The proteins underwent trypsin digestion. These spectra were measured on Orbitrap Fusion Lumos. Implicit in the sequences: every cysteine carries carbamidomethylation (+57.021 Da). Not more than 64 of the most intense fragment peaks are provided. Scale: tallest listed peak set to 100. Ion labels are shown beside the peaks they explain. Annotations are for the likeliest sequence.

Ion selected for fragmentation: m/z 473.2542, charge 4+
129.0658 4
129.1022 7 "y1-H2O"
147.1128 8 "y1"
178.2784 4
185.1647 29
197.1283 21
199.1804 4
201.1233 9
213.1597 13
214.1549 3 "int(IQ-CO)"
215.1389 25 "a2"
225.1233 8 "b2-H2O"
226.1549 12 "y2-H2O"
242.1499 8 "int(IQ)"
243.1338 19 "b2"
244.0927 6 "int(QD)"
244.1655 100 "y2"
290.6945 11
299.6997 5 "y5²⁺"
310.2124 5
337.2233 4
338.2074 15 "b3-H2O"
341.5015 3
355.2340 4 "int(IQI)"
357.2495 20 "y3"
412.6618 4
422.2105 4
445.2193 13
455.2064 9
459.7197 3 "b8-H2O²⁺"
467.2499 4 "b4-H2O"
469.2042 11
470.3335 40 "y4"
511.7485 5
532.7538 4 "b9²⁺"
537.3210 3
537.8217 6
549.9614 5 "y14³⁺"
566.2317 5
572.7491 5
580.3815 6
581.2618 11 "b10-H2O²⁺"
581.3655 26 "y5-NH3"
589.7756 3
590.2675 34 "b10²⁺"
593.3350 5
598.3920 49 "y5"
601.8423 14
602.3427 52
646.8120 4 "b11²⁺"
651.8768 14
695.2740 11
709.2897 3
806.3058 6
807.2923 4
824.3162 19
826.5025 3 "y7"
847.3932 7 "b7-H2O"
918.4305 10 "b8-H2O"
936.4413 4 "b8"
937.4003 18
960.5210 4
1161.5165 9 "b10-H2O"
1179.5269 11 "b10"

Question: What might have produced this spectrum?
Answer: {"ELLEEHNAQDIQIIPK": "99%"}

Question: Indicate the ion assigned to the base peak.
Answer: The peak at m/z 244.1655 belongs to y2, i.e. the last 2 residues (PK), charge 1+.

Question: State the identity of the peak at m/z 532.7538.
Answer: What appears at m/z 532.7538 is b9²⁺, namely the first 9 residues (ELLEEHNAQ), charge 2+.